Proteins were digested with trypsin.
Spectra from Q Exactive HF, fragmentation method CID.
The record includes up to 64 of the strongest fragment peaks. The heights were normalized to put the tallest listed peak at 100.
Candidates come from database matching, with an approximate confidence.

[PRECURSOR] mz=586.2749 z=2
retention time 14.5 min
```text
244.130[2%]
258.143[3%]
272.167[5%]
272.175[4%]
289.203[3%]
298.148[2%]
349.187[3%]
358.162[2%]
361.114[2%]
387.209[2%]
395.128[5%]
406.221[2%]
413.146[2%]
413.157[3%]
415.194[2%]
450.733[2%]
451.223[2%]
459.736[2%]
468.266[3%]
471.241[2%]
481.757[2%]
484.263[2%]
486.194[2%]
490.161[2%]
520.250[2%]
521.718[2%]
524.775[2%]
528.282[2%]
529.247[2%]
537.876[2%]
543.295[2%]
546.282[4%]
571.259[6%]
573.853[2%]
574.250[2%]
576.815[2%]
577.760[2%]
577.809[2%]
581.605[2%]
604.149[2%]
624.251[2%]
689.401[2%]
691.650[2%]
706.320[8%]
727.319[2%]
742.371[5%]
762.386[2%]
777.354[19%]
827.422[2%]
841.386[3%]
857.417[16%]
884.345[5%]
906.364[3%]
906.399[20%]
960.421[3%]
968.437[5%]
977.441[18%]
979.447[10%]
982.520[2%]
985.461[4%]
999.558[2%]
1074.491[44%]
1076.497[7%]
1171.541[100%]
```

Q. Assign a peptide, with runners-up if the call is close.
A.
* PPAEAC[Carbamidomethyl]EELR - 0.99

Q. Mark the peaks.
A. 546.28 [y4], 706.32 [y5], 777.35 [y6], 906.40 [y7], 977.44 [y8], 1074.49 [y9], 884.35 [b8], 528.28 [y4-H2O], 960.42 [y8-NH3], 577.76 [p-NH3++], 1171.54 [p], 490.16 [int EAC[Carbamidomethyl]E]

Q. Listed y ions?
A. y4, y5, y6, y7, y8 and y9.

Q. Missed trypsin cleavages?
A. No site was missed.

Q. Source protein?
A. Ankycorbin (Rai14, Q9EP71), residues 571 to 580.

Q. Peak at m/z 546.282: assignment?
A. You are looking at y4 at m/z 546.282, which corresponds to the last 4 residues (EELR), charge 1+.